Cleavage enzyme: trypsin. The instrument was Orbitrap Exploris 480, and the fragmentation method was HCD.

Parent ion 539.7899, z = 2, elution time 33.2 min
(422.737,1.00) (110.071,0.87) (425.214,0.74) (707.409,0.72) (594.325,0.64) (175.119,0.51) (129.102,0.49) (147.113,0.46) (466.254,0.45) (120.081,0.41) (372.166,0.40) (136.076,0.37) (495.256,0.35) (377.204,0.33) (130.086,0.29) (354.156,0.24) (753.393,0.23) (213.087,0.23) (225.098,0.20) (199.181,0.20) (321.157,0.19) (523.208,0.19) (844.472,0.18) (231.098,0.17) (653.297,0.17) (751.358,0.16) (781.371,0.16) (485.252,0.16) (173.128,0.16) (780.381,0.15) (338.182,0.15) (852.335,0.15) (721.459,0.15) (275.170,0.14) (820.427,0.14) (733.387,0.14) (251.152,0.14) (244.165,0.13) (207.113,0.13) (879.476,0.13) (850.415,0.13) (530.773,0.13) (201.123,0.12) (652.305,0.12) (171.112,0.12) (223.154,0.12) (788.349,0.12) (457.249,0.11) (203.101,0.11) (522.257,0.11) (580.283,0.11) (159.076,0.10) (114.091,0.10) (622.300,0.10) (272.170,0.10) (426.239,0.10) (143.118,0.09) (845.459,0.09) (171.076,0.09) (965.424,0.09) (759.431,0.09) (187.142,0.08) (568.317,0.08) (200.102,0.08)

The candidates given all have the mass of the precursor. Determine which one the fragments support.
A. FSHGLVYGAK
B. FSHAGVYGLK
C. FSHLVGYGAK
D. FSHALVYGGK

Option: C; peptide: FSHLVGYGAK. b and y ions matched in the spectrum: 7 for A, 6 for B, 10 for C and 6 for D.

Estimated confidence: 99%
Peaks accounted for:
imm H	110.071
imm F	120.081
y1-H2O	129.102
y1-NH3	130.086
imm Y	136.076
y1	147.113
y2-NH3	201.123
a2	207.113
int(HL-CO)	223.154
int(SH)	225.098
int(HL)	251.152
y3	275.170
int(SHL)	338.182
b3-H2O	354.156
b3	372.166
y8 2+	422.737
y9-H2O 2+	457.249
y9 2+	466.254
b4	485.252
y5	495.256
y6	594.325
y7	707.409
y8	844.472